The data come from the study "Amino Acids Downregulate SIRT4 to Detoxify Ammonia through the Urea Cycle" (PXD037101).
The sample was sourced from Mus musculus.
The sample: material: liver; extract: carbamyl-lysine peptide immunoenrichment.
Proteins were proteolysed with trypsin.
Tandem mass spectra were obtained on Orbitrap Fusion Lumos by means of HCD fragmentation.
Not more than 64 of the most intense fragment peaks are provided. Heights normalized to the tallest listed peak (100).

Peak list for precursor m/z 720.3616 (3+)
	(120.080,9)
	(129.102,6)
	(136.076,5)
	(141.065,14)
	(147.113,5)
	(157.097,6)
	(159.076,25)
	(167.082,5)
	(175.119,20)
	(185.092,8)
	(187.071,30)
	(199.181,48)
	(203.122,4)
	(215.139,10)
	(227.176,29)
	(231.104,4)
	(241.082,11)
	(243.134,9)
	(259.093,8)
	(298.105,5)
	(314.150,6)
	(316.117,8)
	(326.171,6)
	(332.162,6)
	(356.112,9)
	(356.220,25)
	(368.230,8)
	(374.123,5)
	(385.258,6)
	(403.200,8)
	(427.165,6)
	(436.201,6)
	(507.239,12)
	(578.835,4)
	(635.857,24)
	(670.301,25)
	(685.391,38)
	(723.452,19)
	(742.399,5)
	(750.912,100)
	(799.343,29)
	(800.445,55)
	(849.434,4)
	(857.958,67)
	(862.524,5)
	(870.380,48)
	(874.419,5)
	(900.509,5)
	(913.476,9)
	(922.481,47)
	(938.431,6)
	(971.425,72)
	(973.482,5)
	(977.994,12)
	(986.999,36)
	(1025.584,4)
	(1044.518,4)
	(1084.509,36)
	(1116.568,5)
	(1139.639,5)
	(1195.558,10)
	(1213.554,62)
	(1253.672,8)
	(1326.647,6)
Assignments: {"136.076": "immonium Y", "159.076": "a2", "175.119": "y1", "187.071": "b2", "241.082": "int EE-H2O", "259.093": "int EE", "298.105": "b3-H2O", "316.117": "b3", "356.112": "int EED-H2O", "368.230": "y3-NH3", "374.123": "int EED", "385.258": "y3", "578.835": "y9^2", "635.857": "y10^2", "685.391": "y11^2", "723.452": "y6", "742.399": "y12-NH3^2", "750.912": "y12^2", "800.445": "y13^2", "857.958": "y14^2", "862.524": "y7-NH3", "913.476": "y15-H2O^2", "922.481": "y15^2", "977.994": "y16-H2O^2", "986.999": "y16^2", "1025.584": "y8-NH3", "1139.639": "y9-NH3", "1253.672": "y10-NH3"}
Peptide matches:
1. GEEEDVMVNNYRPLQPLR | very likely
Mods: none; Explained intensity: 51%; Bonds covered: 11 of 17; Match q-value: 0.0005; Protein: Carbonic anhydrase 5A, mitochondrial (Ca5a, P23589); Residues: 265-282; Taxon: Mus musculus